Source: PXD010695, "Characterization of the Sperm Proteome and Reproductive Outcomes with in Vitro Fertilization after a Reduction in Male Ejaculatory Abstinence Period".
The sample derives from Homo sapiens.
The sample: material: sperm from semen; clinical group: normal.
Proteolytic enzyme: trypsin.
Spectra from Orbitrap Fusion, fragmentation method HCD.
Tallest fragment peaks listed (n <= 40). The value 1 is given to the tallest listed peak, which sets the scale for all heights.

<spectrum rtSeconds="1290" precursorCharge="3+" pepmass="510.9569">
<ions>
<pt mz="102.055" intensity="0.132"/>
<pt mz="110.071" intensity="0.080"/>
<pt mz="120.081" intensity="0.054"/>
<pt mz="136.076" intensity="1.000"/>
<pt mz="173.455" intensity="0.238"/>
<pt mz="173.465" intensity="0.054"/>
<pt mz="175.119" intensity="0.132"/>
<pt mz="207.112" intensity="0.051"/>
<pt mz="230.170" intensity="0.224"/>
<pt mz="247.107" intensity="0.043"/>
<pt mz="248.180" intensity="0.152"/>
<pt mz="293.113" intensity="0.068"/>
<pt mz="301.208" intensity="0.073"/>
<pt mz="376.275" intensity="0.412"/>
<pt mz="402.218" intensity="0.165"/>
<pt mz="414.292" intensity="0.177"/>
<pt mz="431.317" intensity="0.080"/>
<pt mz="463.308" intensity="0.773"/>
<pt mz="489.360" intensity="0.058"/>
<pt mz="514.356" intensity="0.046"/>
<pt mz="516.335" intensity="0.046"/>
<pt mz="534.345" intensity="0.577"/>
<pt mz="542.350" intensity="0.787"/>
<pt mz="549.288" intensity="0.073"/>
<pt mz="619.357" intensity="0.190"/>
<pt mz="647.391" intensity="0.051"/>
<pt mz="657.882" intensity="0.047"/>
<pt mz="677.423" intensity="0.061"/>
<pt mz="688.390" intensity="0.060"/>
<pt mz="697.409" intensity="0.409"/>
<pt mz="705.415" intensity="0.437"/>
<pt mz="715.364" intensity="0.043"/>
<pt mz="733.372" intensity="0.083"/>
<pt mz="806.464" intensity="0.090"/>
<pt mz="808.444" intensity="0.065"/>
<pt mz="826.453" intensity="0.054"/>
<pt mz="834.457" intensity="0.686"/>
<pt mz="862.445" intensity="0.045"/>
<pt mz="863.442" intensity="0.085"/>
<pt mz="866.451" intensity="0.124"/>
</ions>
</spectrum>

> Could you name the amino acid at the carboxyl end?
It is lysine (K).

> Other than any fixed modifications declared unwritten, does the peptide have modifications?
Yes. The peptide carries the following: a TMT 6/10/11-plex tag on the N-terminus and a TMT 6/10/11-plex tag on K9.

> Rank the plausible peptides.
{"[TMT6plex]-ALQYEYASK[TMT6plex]": "99%"}

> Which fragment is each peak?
{"immonium Y": 136.076, "b3": 542.350, "y2": 463.308, "b5": 834.457, "y3": 534.345, "b4": 705.415, "y1": 376.275, "y4": 697.409, "cleaved tag": 230.170, "b2": 414.292, "immonium E": 102.055, "a5": 806.464, "b1": 301.208, "int. YE": 293.113, "y5-H2O": 808.444, "a4": 677.423, "b4-NH3": 688.390, "y5": 826.453, "y3-H2O": 516.335, "a3": 514.356}

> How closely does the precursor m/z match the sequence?
Since the calculated m/z is 510.9571, the error works out to -0.4 ppm.

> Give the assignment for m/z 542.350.
The peak at m/z 542.350 comes from b3, that is, the first 3 residues (ALQ), charge 1+.

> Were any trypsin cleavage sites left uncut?
The peptide contains none.

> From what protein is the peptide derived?
Inactive hydroxysteroid dehydrogenase-like protein 1 (HSDL1, Q3SXM5), residues 231 to 239.